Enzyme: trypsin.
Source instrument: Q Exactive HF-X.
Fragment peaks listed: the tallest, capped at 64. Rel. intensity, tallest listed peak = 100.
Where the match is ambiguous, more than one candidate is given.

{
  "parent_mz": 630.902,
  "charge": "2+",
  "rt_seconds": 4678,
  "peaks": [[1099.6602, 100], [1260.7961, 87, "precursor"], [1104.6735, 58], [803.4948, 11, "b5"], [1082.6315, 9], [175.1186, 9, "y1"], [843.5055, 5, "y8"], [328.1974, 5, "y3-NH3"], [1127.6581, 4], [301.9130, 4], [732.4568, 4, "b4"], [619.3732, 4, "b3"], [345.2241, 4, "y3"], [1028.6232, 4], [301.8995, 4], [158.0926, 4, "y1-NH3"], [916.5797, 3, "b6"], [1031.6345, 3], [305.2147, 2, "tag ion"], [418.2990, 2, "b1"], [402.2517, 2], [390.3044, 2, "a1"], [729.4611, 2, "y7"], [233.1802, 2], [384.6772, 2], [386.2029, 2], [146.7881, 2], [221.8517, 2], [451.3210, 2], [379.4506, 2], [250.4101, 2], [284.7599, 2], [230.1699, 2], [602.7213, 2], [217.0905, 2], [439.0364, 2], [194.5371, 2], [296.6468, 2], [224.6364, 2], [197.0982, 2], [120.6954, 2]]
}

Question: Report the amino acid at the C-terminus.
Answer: Arginine, symbol R.

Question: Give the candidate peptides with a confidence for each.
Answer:
1) (tmtpro)-LNSLAIGLR, probability 99%

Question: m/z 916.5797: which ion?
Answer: For m/z 916.5797, the assignment is b6: the first 6 residues (LNSLAI), charge 1+.

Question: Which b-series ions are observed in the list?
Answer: b1, b3, b4, b5 and b6.